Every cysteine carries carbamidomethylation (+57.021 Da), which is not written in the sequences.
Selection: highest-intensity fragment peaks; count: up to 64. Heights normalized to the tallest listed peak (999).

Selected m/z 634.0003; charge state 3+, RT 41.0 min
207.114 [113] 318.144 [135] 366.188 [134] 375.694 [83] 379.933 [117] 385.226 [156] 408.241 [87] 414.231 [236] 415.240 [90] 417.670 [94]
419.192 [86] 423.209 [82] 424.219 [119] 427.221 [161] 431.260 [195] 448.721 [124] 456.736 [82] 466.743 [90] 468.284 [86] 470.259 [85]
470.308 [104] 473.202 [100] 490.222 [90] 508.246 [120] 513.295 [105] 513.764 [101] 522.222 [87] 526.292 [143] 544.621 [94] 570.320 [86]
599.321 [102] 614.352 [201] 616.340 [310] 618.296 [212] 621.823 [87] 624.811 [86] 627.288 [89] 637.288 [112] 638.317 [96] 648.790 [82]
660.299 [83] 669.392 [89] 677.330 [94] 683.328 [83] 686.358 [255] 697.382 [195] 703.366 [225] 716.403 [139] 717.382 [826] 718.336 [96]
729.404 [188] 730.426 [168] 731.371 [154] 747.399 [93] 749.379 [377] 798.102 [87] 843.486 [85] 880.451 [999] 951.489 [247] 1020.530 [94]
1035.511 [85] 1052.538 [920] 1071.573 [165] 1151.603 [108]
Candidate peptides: {"AYTTAQLVTAYTNANLGK": "highly likely"}
PTMs: none | Mass error: +2.8 ppm | Share of listed intensity explained: 51% | Cleavages seen: 8 of 17 | Residues the ladder does not order: A1-A5, Q6-L7, N13-A14, N15-K18
What each peak is: 207.114 a2+ | 318.144 b3-H2O+ | 414.231 y4-NH3+ | 419.192 b4-H2O+ | 431.260 y4+ | 490.222 b5-H2O+ | 508.246 b5+ | 599.321 y6-NH3+ | 616.340 y6+ | 618.296 b6-H2O+ | 717.382 y7+ | 731.371 b7-H2O+ | 749.379 b7+ | 880.451 y8+ | 951.489 y9+ | 1020.530 b10+ | 1035.511 y10-NH3+ | 1052.538 y10+ | 1151.603 y11+

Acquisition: Organism of origin: Caulobacter vibrioides NA1000. Experimental condition: strain: NA1000; medium: PYE. Enzyme used for proteolysis: trypsin. The peptides were measured on timsTOF Pro.